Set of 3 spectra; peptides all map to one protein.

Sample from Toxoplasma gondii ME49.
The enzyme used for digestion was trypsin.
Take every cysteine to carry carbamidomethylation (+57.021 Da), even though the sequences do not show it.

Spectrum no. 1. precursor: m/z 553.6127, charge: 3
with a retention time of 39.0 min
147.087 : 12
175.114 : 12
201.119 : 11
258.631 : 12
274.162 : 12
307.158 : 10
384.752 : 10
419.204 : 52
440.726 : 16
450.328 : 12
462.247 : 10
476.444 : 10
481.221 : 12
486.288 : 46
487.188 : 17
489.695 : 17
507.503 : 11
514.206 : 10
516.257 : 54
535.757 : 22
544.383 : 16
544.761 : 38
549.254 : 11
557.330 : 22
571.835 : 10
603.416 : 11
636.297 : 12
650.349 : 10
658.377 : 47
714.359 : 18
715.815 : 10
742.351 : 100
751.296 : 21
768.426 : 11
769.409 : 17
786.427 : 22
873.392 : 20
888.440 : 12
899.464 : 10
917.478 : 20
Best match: RFDPPEMQTAPLEK (confidence 99%)
Assigned peaks: 258.63 (b4++) | 307.16 (b5++) | 419.20 (b3) | 486.29 (y4) | 516.26 (b4) | 557.33 (y5) | 658.38 (y6) | 714.36 (a6) | 742.35 (b6) | 768.43 (y7-H2O) | 769.41 (y7-NH3) | 786.43 (y7) | 873.39 (b7) | 899.46 (y8-H2O) | 917.48 (y8)

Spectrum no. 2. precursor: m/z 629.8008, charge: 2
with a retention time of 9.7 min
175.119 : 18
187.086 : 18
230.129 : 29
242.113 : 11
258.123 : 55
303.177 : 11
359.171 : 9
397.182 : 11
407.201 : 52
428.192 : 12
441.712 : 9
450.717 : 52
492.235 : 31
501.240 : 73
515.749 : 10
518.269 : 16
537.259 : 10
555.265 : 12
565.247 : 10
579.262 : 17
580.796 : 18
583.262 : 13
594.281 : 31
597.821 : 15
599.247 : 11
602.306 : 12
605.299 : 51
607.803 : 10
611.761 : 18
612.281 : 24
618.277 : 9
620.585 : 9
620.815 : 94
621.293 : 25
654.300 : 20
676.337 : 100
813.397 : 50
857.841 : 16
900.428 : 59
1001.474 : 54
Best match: AWTSHASSQQR (confidence 99%)
Assigned peaks: 175.12 (y1) | 230.13 (a2) | 258.12 (b2) | 303.18 (y2) | 359.17 (b3) | 397.18 (internal-TSHA) | 407.20 (y7++) | 428.19 (b4-H2O) | 441.71 (y8-H2O++) | 450.72 (y8++) | 492.24 (y9-H2O++) | 501.24 (y9++) | 518.27 (y4) | 555.27 (a5) | 565.25 (b5-H2O) | 583.26 (b5) | 594.28 (y10++) | 605.30 (y5) | 654.30 (b6) | 676.34 (y6) | 813.40 (y7) | 900.43 (y8) | 1001.47 (y9)

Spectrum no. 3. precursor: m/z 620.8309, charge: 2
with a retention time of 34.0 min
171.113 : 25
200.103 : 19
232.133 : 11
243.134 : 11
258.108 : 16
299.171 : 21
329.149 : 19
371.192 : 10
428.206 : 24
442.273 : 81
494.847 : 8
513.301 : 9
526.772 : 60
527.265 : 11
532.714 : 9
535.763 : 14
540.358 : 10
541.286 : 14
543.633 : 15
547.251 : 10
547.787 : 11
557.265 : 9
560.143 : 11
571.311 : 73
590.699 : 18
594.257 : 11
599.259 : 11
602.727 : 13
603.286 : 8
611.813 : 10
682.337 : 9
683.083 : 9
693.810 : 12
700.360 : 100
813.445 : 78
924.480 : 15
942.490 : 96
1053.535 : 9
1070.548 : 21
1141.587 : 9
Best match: VAQELEEPLGR (confidence 99%)
Assigned peaks: 171.11 (b2) | 200.10 (internal-AQ) | 243.13 (internal-EL) | 258.11 (internal-QE) | 299.17 (b3) | 371.19 (internal-QEL) | 428.21 (b4) | 442.27 (y4) | 526.77 (y9-H2O++) | 527.27 (y9-NH3++) | 571.31 (y5) | 611.81 (p-H2O++) | 700.36 (y6) | 813.45 (y7) | 924.48 (y8-H2O) | 942.49 (y8) | 1053.54 (y9-NH3) | 1070.55 (y9) | 1141.59 (y10)

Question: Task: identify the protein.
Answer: Helicase associated domain (Ha2) protein (TGME49_318440, A0A125YMN8).